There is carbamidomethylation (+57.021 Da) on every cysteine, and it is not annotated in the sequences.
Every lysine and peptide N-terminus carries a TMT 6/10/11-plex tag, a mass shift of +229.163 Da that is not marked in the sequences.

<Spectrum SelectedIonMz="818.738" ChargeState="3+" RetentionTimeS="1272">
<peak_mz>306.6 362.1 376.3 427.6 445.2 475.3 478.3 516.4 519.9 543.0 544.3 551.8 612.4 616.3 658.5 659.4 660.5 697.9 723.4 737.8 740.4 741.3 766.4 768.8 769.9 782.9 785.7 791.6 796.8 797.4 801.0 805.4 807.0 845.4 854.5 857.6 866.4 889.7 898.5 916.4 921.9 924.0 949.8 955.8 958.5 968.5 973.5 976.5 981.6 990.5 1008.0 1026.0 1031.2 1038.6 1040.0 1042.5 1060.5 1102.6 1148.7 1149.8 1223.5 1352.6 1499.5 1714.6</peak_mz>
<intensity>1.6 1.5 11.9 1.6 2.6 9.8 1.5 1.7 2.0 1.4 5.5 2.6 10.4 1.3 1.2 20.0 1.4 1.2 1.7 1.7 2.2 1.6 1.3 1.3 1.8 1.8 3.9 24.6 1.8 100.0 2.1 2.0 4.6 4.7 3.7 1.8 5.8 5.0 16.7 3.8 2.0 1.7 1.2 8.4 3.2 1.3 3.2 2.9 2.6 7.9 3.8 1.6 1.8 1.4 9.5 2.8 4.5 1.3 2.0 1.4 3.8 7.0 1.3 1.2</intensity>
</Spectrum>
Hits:
1. SQVN(+0.98)GEAGSYEM(+15.99)TNQHVK | secure
Molecular formula: C97[13C]8H166N26[15N]2O37S
Theoretical neutral mass: 2453.1898 Da
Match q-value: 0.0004
From protein: CTD small phosphatase-like protein 2 (CTDSPL2, Q05D32)
Organism: Homo sapiens
Order taken from the database: S1-Q2, G5-E6, M12-T13
Interpreted peaks:
y1 376.3
b2 445.2
y2 475.3
b3 544.3
y7^2+ 551.8
y3 612.4
b4 659.4
b4 isotope 660.5
y4 740.4
b13-H2O^2+ 791.6
b13^2+ 801.0
b6 845.4
y5 854.5
b7-H2O or y14^2+ 898.5
b7 916.4
y15^2+ 955.8
b8 973.5
b16-H2O^2+ 981.6
b16^2+ 990.5
b17^2+ 1040.0
b9-H2O 1042.5
b9 1060.5
b10 1223.5
b11 1352.6

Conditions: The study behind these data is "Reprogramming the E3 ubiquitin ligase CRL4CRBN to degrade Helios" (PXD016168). Sample origin: Homo sapiens. Protease used: trypsin. How were the spectra acquired? On Orbitrap Fusion Lumos, using CID. The fragment scans are low resolution (about ±0.5 m/z).